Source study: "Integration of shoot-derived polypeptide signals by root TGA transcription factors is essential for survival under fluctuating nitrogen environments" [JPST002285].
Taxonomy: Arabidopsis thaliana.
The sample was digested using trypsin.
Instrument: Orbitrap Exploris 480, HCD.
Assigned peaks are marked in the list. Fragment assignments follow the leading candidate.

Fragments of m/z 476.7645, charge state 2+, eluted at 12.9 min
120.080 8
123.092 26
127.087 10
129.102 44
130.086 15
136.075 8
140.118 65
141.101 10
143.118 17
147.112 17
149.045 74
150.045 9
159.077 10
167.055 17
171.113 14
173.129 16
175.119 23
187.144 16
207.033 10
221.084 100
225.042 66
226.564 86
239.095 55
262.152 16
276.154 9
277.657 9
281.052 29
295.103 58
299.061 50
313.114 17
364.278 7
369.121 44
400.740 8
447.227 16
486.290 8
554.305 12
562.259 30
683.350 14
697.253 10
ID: no reliable match